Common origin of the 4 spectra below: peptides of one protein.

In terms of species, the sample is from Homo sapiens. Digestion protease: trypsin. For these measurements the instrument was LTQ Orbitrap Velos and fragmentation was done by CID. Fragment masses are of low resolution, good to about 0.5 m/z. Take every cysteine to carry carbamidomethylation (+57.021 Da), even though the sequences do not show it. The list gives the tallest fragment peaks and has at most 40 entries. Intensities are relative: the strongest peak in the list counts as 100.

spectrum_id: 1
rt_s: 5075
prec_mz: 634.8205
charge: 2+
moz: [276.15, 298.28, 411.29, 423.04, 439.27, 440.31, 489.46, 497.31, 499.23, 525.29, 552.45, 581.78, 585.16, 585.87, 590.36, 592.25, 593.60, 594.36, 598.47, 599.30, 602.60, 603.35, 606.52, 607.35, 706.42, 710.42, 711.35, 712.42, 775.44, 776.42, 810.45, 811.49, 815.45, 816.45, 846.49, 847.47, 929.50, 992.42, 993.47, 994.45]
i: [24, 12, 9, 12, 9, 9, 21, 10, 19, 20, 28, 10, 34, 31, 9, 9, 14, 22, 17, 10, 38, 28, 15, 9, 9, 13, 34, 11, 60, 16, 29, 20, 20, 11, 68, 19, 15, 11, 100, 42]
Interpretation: FQM(ox)AYSNLLR(+10)
Estimated confidence: 99%
Peak identities: 276.15 = b2+, 298.28 = y2+, 411.29 = y3+, 423.04 = b3+, 497.31 = y8++, 525.29 = y4+, 594.36 = y5-H2O+, 775.44 = y6+, 776.42 = y6+ M+1, 846.49 = y7+, 847.47 = y7+ M+1, 993.47 = y8+, 994.45 = y8+ M+1

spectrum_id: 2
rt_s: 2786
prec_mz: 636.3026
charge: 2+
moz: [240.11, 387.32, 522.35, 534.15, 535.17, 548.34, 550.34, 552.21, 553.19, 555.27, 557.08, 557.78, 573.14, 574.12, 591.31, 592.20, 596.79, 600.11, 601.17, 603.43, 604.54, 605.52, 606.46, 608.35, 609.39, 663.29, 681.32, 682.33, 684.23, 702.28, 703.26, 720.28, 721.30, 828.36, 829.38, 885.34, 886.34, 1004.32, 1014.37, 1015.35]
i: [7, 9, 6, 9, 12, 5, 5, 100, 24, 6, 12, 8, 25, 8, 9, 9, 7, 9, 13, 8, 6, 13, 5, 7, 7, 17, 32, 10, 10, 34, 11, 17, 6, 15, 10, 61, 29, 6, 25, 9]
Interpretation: GTVEGFEPADNK(+8)
Estimated confidence: 99%
Peak identities: 240.11 = b3-H2O+, 387.32 = b4+, 534.15 = y5-H2O+, 535.17 = y5-NH3+, 548.34 = y10-H2O++, 552.21 = y5+, 553.19 = y5+ M+1, 573.14 = b6-H2O+, 574.12 = b6-H2O+ M+1, 591.31 = b6+, 663.29 = y6-H2O+, 681.32 = y6+, 682.33 = y6+ M+1, 702.28 = b7-H2O+, 703.26 = b7-H2O+ M+1, 720.28 = b7+, 721.30 = b7+ M+1, 828.36 = y7+, 829.38 = y7+ M+1, 885.34 = y8+, 886.34 = y8+ M+1, 1014.37 = y9+, 1015.35 = y9+ M+1

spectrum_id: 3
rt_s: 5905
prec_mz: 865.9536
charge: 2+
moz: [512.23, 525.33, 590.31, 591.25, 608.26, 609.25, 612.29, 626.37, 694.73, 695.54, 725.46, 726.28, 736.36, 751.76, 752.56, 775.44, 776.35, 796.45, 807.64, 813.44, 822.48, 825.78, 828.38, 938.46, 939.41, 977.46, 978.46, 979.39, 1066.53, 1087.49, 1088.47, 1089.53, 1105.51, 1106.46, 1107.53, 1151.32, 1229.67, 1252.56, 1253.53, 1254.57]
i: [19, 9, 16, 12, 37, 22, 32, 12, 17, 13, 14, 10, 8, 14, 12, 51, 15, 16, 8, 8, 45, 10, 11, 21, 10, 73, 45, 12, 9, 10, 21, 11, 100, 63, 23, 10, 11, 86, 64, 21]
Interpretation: EVNK(+8)FQMAYSNLLR(+10)
Estimated confidence: 99%
Peak identities: 525.33 = y4+, 608.26 = b5-H2O+, 612.29 = y5+, 626.37 = b5+, 694.73 = y11++, 736.36 = b6-H2O+, 751.76 = y12++, 775.44 = y6+, 776.35 = y6+ M+1, 828.38 = y7-H2O+, 938.46 = b8-H2O+, 977.46 = y8+, 978.46 = y8+ M+1, 1087.49 = y9-H2O+, 1088.47 = y9-NH3+, 1089.53 = y9-NH3+ M+1, 1105.51 = y9+, 1106.46 = y9+ M+1, 1252.56 = y10+, 1253.53 = y10+ M+1

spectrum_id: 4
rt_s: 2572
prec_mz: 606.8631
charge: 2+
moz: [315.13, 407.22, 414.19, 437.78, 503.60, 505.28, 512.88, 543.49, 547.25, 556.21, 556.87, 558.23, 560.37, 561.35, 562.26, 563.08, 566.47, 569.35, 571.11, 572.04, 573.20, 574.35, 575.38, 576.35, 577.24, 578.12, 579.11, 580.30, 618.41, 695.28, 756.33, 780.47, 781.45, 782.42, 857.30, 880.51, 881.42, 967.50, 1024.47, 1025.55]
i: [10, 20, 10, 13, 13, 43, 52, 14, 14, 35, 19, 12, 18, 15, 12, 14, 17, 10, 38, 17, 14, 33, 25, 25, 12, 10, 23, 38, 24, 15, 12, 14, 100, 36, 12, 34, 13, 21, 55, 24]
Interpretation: TSGSVYITLK(+8)K(+8)
Estimated confidence: 99%
Peak identities: 315.13 = b4-H2O+, 414.19 = b5-H2O+, 505.28 = y4+, 512.88 = y9++, 556.21 = y10++, 618.41 = y5+, 781.45 = y6+, 782.42 = y6+ M+1, 880.51 = y7+, 881.42 = y7+ M+1, 967.50 = y8+, 1024.47 = y9+, 1025.55 = y9+ M+1

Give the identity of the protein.
Signal recognition particle 14 kDa protein (SRP14, P37108).

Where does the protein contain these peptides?
TSGSVYITLKK (22-32), GTVEGFEPADNK (44-55), EVNKFQMAYSNLLR (75-88), FQMAYSNLLR (79-88).

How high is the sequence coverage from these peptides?
37/136 residues (27%).